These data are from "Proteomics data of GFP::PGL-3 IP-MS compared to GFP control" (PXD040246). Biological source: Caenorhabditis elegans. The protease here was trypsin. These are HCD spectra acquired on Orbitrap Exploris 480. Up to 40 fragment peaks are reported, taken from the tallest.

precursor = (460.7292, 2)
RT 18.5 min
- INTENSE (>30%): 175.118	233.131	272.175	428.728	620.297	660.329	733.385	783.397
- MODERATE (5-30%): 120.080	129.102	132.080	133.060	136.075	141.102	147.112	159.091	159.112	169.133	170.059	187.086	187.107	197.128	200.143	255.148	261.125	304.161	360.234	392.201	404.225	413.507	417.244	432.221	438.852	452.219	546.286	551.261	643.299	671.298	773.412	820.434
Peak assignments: 175.118: y1; 304.161: y2; 417.244: y3; 546.286: y4; 660.329: y5; 773.412: y6; 261.125: b2; 643.299: y5-NH3; 197.128: b2-CH4SO; 233.131: a2; 428.728: prec-CH4SO^2+; 452.219: prec-NH3^2+
Best match: M(ox)LNELER [99%]
Monoisotopic mass: 919.4433 Da; Matched intensity: 44%; Backbone bonds with an ion: 6 of 6; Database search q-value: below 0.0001; From protein: Protein transport protein Sec24C (sec-24.1, Q19371); Protein positions: 765-771; Taxon: Caenorhabditis elegans; Order not fixed by the main ion series: none